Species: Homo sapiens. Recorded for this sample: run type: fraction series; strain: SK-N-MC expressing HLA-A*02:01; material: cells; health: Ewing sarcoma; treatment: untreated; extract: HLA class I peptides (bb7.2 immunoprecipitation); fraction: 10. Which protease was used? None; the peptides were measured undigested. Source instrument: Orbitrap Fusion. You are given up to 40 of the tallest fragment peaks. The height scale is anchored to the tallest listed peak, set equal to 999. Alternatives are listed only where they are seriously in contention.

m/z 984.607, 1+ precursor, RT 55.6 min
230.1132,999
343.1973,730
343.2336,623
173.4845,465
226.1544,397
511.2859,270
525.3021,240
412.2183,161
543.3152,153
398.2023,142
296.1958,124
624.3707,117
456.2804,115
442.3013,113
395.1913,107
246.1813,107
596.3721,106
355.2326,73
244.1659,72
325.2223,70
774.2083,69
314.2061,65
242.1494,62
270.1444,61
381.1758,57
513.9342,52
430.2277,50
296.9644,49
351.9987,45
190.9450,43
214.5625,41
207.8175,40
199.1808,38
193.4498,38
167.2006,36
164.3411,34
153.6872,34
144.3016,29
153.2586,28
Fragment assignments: 246.1813 (y2), 343.2336 (y3), 442.3013 (y4), 230.1132 (b2), 343.1973 (b3), 456.2804 (b4), 543.3152 (b5), 325.2223 (y3-H2O), 525.3021 (b5-H2O), 624.3707 (b6-H2O), 226.1544 (internal-PK), 242.1494 (internal-QI), 296.1958 (internal-ILS-H2O), 314.2061 (internal-ILS), 355.2326 (internal-QIL)
Sequences that fit:
1. TQILSVPKV 99%
Modified residues: none; Molecular formula: C45H81N11O13; Calculated mass: 983.6015 Da; Stretches of unproven order: T1-Q2, K8-V9